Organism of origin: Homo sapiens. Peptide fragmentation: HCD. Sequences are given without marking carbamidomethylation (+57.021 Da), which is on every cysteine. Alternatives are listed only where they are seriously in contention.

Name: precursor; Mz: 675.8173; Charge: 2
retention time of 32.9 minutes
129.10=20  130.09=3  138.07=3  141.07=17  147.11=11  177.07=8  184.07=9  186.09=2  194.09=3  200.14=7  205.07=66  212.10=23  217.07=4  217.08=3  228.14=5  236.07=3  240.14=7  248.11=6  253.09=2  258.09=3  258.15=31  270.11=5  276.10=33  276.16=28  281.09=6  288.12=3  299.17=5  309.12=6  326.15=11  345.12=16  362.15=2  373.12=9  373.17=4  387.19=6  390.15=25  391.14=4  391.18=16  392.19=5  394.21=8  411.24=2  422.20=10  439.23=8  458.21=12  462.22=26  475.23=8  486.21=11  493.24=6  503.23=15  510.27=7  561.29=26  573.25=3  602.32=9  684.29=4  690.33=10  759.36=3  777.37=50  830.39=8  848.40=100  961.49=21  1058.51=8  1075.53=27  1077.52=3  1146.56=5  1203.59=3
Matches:
* M[Oxidation]GANIASEVADEK (confidence 99%)
Molecular formula: C54H91N15O23S
Calculated monoisotopic mass: 1349.6133 Da
Mass error: +5.0 ppm
Explained intensity: 85%
Protein: Glycerol-3-phosphate dehydrogenase [NAD(+)], cytoplasmic (GPD1, P21695)
Position in protein: 148-160
Protein's organism: Homo sapiens
Neutral mass: 1349.620 Da
Annotated peaks: 129.10 [y1-H2O], 130.09 [y1-NH3], 141.07 [b2-CH4SO], 147.11 [y1], 177.07 [a2], 186.09 [internal AN], 200.14 [internal NI-CO], 205.07 [b2], 212.10 [b3-CH4SO], 217.08 [internal SE], 228.14 [internal NI], 248.11 [a3], 258.09 [b3-H2O], 258.15 [y2-H2O], 270.11 [internal ASE-H2O], 276.10 [b3], 276.16 [y2], 288.12 [internal ASE], 299.17 [internal ANI], 326.15 [b4-CH4SO], 362.15 [a4], 373.12 [b4-NH3], 373.17 [y3-H2O], 387.19 [internal ASEV], 390.15 [b4], 391.18 [y3], 439.23 [b5-CH4SO], 462.22 [y4], 475.23 [a5], 486.21 [b5-NH3], 503.23 [b5], 510.27 [b6-CH4SO], 561.29 [y5], 690.33 [y6], 759.36 [y7-H2O], 777.37 [y7], 830.39 [y8-H2O], 848.40 [y8], 961.49 [y9], 1058.51 [y10-NH3], 1075.53 [y10], 1146.56 [y11], 1203.59 [y12]